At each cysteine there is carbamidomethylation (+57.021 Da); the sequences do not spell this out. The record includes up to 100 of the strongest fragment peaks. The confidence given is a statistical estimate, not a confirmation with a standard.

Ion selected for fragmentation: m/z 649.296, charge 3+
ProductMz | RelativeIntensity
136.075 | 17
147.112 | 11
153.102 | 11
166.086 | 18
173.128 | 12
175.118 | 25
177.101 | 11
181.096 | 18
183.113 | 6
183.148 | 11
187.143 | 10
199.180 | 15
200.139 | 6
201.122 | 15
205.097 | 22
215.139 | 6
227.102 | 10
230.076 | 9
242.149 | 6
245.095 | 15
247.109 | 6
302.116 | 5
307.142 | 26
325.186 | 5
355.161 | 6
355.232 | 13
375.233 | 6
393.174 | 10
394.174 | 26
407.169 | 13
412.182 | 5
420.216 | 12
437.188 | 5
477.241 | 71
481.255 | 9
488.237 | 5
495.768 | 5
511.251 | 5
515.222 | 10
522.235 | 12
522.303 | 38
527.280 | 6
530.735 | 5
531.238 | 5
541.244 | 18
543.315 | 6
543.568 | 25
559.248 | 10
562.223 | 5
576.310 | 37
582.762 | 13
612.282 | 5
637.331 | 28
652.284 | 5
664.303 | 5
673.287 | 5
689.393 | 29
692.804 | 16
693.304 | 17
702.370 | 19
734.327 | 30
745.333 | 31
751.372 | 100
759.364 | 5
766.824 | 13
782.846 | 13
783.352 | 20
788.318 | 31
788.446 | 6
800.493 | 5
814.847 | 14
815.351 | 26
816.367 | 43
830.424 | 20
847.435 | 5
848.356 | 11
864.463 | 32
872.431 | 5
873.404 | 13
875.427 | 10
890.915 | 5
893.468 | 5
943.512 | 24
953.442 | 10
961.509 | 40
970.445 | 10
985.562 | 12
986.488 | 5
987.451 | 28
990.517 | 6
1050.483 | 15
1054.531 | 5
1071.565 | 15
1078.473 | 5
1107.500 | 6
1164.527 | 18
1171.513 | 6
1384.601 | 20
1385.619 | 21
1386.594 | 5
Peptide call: FGIPM[+15.9949]GYGGPHAGFFSCK
Match probability: 99%
Modified residues: oxidation on M5; Calculated mass: 1944.8651 Da; Taxon: Mytilus edulis; Precursor neutral mass: 1944.866 Da; Residues the ladder does not order: F1-G2, P4-M5, G13-F14
Labelled peaks: y7 816.367, y6 745.333, y3 394.174, y15^2 13C 815.351, y2 307.142, y15^3 543.568, b2 205.097, y13 1384.601, y15-CH4SO^2 13C 783.352, y11 1164.527, y4 541.244, Imm-Y 136.075, y13^2 13C 693.304, y13^2 692.804, y9 1050.483, y15^2 814.847, y11^2 582.762, y15-CH4SO^2 782.846, y1 147.112, a2 177.101, y8 953.442, y10 1107.500, int(PM[+15.9949]G) 302.116, y12^2 664.303, y17-H2O^2 890.915

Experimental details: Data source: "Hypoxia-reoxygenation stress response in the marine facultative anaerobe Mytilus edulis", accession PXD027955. Material from Mytilus edulis was analysed. Sample conditions: material: digestive gland mitochondria; extract: phosphoprotein enrichment; treatment: normoxic control. Digestion was done with trypsin. The instrument in this experiment was Q Exactive.